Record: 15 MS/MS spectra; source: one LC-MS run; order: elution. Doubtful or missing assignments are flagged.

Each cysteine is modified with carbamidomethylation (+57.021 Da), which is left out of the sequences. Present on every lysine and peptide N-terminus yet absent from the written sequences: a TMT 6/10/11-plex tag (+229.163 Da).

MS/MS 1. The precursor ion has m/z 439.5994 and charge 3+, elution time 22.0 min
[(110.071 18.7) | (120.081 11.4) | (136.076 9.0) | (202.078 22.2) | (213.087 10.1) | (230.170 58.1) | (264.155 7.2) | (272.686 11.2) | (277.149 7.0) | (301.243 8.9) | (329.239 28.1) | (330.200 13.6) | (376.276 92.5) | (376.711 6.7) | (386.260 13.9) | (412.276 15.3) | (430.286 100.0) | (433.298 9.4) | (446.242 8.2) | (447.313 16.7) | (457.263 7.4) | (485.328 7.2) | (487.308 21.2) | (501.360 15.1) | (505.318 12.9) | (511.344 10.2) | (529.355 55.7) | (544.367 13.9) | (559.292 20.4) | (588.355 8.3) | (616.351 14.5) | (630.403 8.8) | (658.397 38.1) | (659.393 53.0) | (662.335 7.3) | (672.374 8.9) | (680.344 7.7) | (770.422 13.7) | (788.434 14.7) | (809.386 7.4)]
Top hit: VTVEAT[Dehydrated]EK 85%
PTMs: dehydration on T6
What each peak is: internal T[Dehydrated]E (213.087); intact tag (230.170); a1 (301.243); b1 (329.239); y4²⁺ (330.200); y1 (376.276); b2-H2O (412.276); b2 (430.286); y2-H2O (487.308); a3 (501.360); y2 (505.318); b3-H2O (511.344); b3 (529.355); y3 (588.355); a4 (630.403); b4 (658.397); y4 (659.393); y5-H2O (770.422); y5 (788.434)

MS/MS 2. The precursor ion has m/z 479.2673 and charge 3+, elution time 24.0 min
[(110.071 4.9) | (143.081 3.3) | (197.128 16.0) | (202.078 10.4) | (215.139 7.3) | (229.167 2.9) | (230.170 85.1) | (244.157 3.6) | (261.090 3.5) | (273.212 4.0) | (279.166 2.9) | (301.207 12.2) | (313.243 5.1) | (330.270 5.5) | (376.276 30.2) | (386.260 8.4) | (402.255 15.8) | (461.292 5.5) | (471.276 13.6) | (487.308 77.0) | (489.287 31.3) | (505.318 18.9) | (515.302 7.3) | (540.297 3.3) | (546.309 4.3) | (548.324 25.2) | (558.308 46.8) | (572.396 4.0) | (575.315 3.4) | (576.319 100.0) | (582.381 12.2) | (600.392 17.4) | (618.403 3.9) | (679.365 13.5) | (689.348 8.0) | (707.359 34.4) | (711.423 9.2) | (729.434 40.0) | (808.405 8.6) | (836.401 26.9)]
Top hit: ATSSMELE[Dehydrated]K 85%
PTMs: dehydration on E8
What each peak is: intact tag (230.170); y2²⁺ (244.157); internal ME (261.090); a1 (273.212); b1 (301.207); y1 (376.276); b2 (402.255); a3 (461.292); b3-H2O (471.276); y2 (487.308); b3 (489.287); a4 (548.324); b4-H2O (558.308); b4 (576.319); y3-H2O (582.381); y3 (600.392); a5 (679.365); b5-H2O (689.348); b5 (707.359); y4-H2O (711.423); y4 (729.434); a6 (808.405); b6 (836.401)

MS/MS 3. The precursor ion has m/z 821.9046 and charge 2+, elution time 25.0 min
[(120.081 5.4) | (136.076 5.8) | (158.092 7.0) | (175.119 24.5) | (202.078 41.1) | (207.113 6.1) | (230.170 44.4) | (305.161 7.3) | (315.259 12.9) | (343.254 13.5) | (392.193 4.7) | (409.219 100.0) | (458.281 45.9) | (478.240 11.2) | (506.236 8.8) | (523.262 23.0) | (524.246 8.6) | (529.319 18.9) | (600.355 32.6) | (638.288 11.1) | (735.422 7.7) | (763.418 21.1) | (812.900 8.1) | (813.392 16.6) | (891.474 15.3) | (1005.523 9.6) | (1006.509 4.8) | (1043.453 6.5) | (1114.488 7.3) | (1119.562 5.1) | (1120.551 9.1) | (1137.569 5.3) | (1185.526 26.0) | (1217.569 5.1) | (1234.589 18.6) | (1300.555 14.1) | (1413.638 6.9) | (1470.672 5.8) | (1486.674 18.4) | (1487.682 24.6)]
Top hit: LN[Deamidated]AAYQNNN[Deamidated]SFR 90% / LN[Deamidated]AAYQNN[Deamidated]NSFR 10%
The peaks do not settle the modification site.
PTMs: deamidation on N2 and deamidation on N9
What each peak is (top candidate): imm F (120.081); imm Y (136.076); y1-NH3 (158.092); y1 (175.119); intact tag (230.170); y2-NH3 (305.161); a1 (315.259); b1 (343.254); y3-NH3 (392.193); y3 (409.219); b2 (458.281); y4-H2O (506.236); y4 (524.246); b3 (529.319); b4 (600.355); y5 (638.288); a5 (735.422); b5 (763.418); prec-H2O²⁺ (812.900); prec-NH3²⁺ (813.392); b6 (891.474); b7 (1005.523); y8 (1043.453); y9 (1114.488); b8 (1119.562); y10 (1185.526); b9-NH3 (1217.569); b9 (1234.589); y11 (1300.555)

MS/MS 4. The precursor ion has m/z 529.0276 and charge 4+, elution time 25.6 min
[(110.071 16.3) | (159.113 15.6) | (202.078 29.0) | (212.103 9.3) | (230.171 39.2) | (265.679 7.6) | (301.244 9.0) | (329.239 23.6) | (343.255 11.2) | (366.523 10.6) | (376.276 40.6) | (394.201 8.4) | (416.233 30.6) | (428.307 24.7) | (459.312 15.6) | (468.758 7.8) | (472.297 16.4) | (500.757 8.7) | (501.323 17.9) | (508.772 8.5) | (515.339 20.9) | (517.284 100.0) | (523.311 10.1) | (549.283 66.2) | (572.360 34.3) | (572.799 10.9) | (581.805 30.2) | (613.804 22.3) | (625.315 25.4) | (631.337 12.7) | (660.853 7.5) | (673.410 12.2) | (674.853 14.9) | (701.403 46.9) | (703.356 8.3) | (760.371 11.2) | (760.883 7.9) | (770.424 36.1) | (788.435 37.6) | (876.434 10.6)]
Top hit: no confident match

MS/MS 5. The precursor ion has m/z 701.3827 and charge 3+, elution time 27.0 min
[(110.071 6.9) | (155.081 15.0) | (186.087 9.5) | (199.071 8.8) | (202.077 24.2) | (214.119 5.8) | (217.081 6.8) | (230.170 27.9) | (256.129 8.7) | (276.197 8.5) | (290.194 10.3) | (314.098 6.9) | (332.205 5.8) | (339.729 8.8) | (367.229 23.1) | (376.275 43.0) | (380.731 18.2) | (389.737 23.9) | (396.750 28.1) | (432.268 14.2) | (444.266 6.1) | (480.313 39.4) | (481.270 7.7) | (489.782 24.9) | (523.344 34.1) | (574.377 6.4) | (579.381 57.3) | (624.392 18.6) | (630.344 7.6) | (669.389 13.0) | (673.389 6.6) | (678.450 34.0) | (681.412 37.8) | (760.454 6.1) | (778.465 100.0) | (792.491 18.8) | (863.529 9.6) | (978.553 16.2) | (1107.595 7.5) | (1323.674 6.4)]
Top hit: HLVVNADESEPGTFK selected as M+1 99%
PTMs: only the fixed ones
What each peak is: imm H (110.071); internal PG (155.081); internal NA (186.087); internal ES-H2O (199.071); internal VN (214.119); internal ES (217.081); intact tag (230.170); internal PGT (256.129); b3²⁺ (290.194); y4-H2O²⁺ (332.205); b4²⁺ (339.729); b1 (367.229); y1 (376.275); y5-H2O²⁺ (380.731); y5²⁺ (389.737); b5²⁺ (396.750); b6²⁺ (432.268); b2 (480.313); b7-NH3²⁺ (481.270); b7²⁺ (489.782); y2 (523.344); b3 (579.381); y3 (624.392); b4 (678.450); y4 (681.412); y5-H2O (760.454); y5 (778.465); b5 (792.491); b6 (863.529); b7 (978.553); b8 (1107.595); b10 (1323.674)

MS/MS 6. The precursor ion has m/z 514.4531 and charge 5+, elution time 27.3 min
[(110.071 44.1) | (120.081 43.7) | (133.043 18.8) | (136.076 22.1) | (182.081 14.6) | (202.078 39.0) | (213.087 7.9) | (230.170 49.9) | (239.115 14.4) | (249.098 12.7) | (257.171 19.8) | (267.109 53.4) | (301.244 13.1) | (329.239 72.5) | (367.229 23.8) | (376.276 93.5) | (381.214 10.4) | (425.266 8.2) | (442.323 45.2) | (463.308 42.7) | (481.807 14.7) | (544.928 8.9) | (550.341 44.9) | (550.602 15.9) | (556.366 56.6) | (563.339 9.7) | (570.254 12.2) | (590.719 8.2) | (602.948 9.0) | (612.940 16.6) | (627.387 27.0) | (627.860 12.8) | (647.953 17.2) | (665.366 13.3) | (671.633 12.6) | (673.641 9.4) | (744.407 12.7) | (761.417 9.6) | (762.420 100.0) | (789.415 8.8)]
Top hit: VLNASEQFGNVNHEPDSSK with a calcium ion in place of two protons (+37.947 Da) (unlocalised) 90%
What each peak is: imm H (110.071); imm F (120.081); internal PD (213.087); intact tag (230.170); internal HE-CO (239.115); internal HE-H2O (249.098); internal HE (267.109); a1 (301.244); b1 (329.239); y1 (376.276); b2 (442.323); y2 (463.308); y3 (550.341); b3 (556.366); y15³⁺ (647.953); y4 (665.366); y16³⁺ (671.633); y5-H2O (744.407); y5 (762.420)

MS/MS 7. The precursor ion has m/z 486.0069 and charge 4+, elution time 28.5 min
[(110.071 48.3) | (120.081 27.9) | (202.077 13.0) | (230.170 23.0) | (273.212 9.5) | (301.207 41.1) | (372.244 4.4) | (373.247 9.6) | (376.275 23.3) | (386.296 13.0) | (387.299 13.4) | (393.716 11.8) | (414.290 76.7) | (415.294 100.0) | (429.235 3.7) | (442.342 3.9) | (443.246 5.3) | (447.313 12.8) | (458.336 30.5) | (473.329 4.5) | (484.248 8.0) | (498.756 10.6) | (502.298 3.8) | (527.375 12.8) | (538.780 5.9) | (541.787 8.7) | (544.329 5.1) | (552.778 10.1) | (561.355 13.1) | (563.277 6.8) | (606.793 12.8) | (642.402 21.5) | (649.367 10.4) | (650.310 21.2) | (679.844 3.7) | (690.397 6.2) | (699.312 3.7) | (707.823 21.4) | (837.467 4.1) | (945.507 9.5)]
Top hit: unknown

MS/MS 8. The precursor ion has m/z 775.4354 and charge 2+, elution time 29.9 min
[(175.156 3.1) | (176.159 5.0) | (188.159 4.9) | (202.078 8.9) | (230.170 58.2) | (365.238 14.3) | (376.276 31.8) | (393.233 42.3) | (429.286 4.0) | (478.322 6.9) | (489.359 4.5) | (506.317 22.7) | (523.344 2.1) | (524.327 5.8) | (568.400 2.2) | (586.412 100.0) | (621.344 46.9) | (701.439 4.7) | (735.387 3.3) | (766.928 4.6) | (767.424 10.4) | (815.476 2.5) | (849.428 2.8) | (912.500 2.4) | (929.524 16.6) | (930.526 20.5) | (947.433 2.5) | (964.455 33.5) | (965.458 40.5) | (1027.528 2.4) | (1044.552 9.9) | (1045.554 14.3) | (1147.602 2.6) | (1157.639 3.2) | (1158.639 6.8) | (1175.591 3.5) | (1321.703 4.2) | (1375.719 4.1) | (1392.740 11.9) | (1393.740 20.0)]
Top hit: YIN[Deamidated]NNDPLK 99%
PTMs: deamidation on N3
What each peak is: intact tag (230.170); a1 (365.238); y1 (376.276); b1 (393.233); a2 (478.322); y2 (489.359); b2 (506.317); y3-H2O (568.400); y3 (586.412); b3 (621.344); y4 (701.439); b4 (735.387); prec-NH3²⁺ (766.928); y5 (815.476); b5 (849.428); y6-NH3 (912.500); y6 (929.524); b6-NH3 (947.433); b6 (964.455); b6 iso1 (965.458); y7-NH3 (1027.528); y7 (1044.552); y8 (1157.639)

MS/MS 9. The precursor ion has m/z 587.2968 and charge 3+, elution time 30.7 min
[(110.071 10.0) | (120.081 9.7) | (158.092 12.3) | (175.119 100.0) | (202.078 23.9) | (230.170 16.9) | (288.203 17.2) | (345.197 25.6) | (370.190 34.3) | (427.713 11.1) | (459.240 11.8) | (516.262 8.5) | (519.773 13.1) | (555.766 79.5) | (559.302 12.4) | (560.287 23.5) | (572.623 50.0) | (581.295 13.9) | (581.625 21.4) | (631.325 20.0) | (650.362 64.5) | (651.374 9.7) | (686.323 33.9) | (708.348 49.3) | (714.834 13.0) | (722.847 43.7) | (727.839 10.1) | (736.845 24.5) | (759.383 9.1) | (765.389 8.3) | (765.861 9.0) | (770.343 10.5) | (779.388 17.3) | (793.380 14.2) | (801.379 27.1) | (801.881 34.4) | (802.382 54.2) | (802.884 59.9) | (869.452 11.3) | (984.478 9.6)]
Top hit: DNTAQTLDFNTLR with a sodium ion in place of a proton (+21.982 Da) (unlocalised) 90%
What each peak is: imm F (120.081); y1-NH3 (158.092); y1 (175.119); intact tag (230.170); y2 (288.203); b1 (345.197); b2 (459.240); b3 (560.287); prec-H2O³⁺ (581.295); prec-NH3³⁺ (581.625); b4 (631.325); y5 (650.362); y12²⁺ (708.348); b5 (759.383); y6-NH3 (770.343); y8-NH3 (984.478)

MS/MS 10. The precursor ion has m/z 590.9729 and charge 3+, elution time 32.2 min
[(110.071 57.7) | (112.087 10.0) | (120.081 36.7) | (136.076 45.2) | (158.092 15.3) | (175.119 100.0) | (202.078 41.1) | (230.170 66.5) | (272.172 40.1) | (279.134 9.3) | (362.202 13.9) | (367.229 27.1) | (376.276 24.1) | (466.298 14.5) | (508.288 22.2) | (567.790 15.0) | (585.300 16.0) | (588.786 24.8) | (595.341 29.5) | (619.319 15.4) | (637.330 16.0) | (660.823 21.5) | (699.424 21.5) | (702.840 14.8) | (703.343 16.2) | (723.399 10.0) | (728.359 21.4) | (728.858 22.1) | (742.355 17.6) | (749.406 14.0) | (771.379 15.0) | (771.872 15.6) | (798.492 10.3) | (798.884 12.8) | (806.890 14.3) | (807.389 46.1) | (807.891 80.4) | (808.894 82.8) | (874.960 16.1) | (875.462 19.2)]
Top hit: HVEQFLEEGYLR with a sodium ion in place of a proton (+21.982 Da); the site is not settled 45% / HVEQFIEEGYLR plus a sodium ion in place of a proton (+21.982 Da), site not determined 45%
Mass alone cannot separate the I and L versions.
What each peak is (top candidate): imm H (110.071); imm R-NH3 (112.087); imm F (120.081); imm Y (136.076); y1-NH3 (158.092); y1 (175.119); intact tag (230.170); b4²⁺ (362.202); b1 (367.229); b2 (466.298); y4 (508.288); b7²⁺ (567.790); prec-NH3³⁺ (585.300); y9²⁺ (588.786); b3 (595.341); y5-H2O (619.319); y5 (637.330); b9²⁺ (660.823); y11²⁺ (702.840); y11²⁺ iso1 (703.343); b4 (723.399); b10²⁺ (742.355)

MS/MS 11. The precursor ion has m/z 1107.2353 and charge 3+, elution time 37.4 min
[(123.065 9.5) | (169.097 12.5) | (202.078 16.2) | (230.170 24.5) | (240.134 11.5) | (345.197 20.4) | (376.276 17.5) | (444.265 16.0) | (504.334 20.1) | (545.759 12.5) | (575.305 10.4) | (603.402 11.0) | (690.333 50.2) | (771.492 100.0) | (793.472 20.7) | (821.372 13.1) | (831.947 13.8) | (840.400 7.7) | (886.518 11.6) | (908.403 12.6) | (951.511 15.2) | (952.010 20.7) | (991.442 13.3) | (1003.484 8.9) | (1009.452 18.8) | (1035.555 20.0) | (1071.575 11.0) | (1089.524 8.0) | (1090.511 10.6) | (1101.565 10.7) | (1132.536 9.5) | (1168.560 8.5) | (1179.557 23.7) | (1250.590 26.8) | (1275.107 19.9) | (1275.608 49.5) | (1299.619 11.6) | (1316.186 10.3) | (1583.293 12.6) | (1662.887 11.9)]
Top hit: DVMDMSTVAAPAPAAPVETASAVDPAVQK plus a sodium ion in place of a proton (+21.982 Da), site not determined 90%
What each peak is: internal AP (169.097); intact tag (230.170); internal AAP (240.134); b1 (345.197); y1 (376.276); b2 (444.265); y2 (504.334); b3 (575.305); y3 (603.402); b4 (690.333); y5 (771.492); b5 (821.372); y14²⁺ (831.947); y6 (886.518); b6 (908.403); y17²⁺ (951.511); y17²⁺ iso1 (952.010); b7-H2O (991.442); b7 (1009.452); y19²⁺ (1035.555); b8-H2O (1090.511); prec-NH3³⁺ (1101.565); b9 (1179.557); b10 (1250.590); y14 (1662.887)

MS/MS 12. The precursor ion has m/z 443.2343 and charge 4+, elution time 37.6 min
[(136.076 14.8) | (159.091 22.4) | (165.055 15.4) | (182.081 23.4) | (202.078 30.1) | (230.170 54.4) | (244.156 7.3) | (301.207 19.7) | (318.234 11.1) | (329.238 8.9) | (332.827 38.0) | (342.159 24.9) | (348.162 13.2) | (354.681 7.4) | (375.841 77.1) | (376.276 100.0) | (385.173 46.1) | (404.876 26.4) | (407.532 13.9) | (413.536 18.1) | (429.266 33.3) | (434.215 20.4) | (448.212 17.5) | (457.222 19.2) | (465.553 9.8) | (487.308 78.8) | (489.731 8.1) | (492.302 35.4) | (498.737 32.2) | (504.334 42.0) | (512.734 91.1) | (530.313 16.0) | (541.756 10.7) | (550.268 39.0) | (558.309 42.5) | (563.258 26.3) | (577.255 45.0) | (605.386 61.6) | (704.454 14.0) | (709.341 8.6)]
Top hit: AQEIWEEIQK, carrying a calcium ion in place of two protons (+37.947 Da) at an undetermined site 90%
What each peak is: imm W (159.091); intact tag (230.170); y2-NH3²⁺ (244.156); b1 (301.207); y1 (376.276); b2 (429.266); y2-NH3 (487.308); y2 (504.334); a3 (530.313); y6-NH3²⁺ (541.756); y6²⁺ (550.268); b3 (558.309)

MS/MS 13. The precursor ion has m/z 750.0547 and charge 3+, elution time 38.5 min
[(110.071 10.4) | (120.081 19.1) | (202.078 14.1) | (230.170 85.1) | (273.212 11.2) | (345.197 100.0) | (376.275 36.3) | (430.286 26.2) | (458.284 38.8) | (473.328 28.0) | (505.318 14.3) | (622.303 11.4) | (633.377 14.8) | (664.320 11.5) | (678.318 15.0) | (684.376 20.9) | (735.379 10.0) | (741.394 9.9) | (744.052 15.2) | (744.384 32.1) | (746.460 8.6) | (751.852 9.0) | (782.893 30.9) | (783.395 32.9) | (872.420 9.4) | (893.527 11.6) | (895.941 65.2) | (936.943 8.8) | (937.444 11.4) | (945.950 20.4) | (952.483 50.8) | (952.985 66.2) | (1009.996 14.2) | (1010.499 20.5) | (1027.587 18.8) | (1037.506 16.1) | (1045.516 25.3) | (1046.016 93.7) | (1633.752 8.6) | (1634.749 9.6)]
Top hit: DLPEGFQTSEFLQEK + a sodium ion in place of a proton (+21.982 Da) (site open) 90%
What each peak is: imm F (120.081); intact tag (230.170); b1 (345.197); y1 (376.275); a2 (430.286); b2 (458.284); y2 (505.318); y3 (633.377); b4 (684.376); b5 (741.394); prec-H2O³⁺ (744.052); prec-NH3³⁺ (744.384); y4 (746.460); y11²⁺ (782.893); y11²⁺ iso1 (783.395); y5 (893.527); y13²⁺ (895.941); y14²⁺ (952.483); y14²⁺ iso1 (952.985)

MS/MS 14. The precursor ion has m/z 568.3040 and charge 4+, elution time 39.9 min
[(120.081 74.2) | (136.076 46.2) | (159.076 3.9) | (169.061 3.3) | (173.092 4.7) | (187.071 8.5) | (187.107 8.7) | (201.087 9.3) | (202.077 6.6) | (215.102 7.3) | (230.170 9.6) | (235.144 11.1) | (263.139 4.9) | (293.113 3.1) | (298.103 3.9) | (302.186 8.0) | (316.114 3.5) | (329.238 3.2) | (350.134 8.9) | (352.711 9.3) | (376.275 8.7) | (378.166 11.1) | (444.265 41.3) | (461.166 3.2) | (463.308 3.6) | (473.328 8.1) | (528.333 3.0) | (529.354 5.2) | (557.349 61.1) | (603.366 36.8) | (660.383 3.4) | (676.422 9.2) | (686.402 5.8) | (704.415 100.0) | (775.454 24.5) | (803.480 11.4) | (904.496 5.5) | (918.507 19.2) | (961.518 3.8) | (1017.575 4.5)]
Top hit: VDLFAEGEYVDVTGT[Dehydrated]SK 85%
PTMs: dehydration on T15
What each peak is: imm F (120.081); imm Y (136.076); internal TG (159.076); internal EG-H2O (169.061); internal AE-CO (173.092); internal EG (187.071); internal VD-CO (187.107); internal AE (201.087); internal VD (215.102); intact tag (230.170); internal YV-CO (235.144); internal YV (263.139); internal EY (293.113); internal EGE-H2O (298.103); y4²⁺ (302.186); internal EGE (316.114); b1 (329.238); internal GEY (350.134); y5²⁺ (352.711); y1 (376.275); internal YVD (378.166); b2 (444.265); y2 (463.308); y3-H2O (528.333); a3 (529.354); b3 (557.349); y4 (603.366); a4 (676.422); b4-H2O (686.402); b4 (704.415); b5 (775.454); y6 (803.480); b6 (904.496); y7 (918.507); b7 (961.518); y8 (1017.575)

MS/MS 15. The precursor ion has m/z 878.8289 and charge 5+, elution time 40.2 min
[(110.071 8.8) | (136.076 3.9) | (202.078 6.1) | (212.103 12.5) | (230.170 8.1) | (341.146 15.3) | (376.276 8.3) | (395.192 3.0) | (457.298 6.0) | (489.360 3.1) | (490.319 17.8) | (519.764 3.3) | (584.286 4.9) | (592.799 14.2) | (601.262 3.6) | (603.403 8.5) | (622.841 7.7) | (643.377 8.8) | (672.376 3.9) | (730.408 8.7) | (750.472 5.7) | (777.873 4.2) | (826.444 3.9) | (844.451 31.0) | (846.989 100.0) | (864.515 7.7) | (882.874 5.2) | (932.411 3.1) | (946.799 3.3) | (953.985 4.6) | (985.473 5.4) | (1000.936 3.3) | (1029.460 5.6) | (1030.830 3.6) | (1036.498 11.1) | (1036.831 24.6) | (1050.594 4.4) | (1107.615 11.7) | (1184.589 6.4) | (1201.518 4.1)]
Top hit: NLWSNPNEVPGN[Deamidated]GKDDDGN[Deamidated]GYIDDVHGWNFIGGK 80%
What each peak is: imm H (110.071); imm Y (136.076); internal NP (212.103); intact tag (230.170); internal PNE (341.146); y1 (376.276); b2 (457.298); y3 (490.319); y4 (603.403); y9²⁺ (622.841); b3 (643.377); y10²⁺ (672.376); b4 (730.408); y5 (750.472); b5-H2O (826.444); b5 (844.451); y6 (864.515); y22³⁺ (946.799); y15²⁺ (953.985); y25³⁺ (1036.498); y25³⁺ iso1 (1036.831); y7 (1050.594); y8 (1107.615); b8 (1184.589)

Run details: The sample originates from Chryseobacterium sp. P567. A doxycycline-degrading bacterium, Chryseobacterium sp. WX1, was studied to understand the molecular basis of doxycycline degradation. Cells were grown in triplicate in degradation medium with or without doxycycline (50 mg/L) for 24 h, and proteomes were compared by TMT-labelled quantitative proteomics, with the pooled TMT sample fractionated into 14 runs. The sample: strain: WX1; material: cells; time: 24 h; medium: doxycycline degradation medium. The enzyme used for digestion was trypsin. Fragmentation by HCD; spectra measured on Orbitrap Exploris 480.